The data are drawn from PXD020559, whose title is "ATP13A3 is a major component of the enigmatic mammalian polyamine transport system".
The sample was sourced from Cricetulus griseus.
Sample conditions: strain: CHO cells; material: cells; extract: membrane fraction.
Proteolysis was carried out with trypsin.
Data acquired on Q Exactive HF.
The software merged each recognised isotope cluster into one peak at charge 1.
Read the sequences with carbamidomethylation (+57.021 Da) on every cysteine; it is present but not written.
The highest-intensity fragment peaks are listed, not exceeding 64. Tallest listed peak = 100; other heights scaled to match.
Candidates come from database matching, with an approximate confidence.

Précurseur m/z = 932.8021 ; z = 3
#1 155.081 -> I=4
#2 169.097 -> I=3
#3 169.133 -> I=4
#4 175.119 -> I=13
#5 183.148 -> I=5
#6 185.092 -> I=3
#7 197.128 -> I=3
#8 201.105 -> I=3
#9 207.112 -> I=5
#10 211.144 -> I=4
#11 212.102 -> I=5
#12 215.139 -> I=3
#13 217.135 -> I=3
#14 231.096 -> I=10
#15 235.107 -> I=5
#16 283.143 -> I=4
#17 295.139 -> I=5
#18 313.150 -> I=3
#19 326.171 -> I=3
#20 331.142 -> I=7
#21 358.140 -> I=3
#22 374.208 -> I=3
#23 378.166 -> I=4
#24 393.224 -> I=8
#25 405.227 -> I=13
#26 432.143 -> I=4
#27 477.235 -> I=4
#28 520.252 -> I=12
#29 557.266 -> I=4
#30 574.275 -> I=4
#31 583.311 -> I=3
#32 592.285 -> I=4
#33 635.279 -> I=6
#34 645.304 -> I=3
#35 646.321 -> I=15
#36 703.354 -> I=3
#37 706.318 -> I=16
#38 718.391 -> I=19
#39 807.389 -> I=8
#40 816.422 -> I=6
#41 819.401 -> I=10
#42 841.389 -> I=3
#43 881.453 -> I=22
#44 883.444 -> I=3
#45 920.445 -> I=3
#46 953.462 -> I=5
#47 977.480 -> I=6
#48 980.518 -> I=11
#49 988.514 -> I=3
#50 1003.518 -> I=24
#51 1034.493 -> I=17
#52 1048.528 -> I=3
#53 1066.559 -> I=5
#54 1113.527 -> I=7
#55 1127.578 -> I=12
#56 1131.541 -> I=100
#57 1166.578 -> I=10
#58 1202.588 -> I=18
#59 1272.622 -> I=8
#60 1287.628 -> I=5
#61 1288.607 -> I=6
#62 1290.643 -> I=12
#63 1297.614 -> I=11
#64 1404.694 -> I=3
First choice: YAETLFDILVAGGMLAPGGTLADDVMR
Confidence: secure, 99%
PTMs: none; Matched intensity: 54%; Bond coverage: 14 of 26; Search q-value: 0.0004; Measured neutral mass: 2795.384 Da; Residues whose order the peaks leave open: Y1-A2, E3-I8, V10-L15, V25-M26
Matched peaks: internal PG = 155.081; internal AP = 169.097; y1 = 175.119; internal TL-H2O = 197.128; a2 = 207.112; internal PGG = 212.102; internal TL = 215.139; internal ET = 231.096; b2 = 235.107; internal PGGT = 313.150; y3 = 405.227; internal TLFD = 477.235; y4 = 520.252; y11-H2O++ = 557.266; y5 = 635.279; y6 = 706.318; y17-H2O++ = 807.389; y7 = 819.401; y8 = 920.445; b8 = 953.462; y9 = 977.480; y10 = 1034.493; b9-H2O = 1048.528; b9 = 1066.559; y11-H2O = 1113.527; y11 = 1131.541; y12 = 1202.588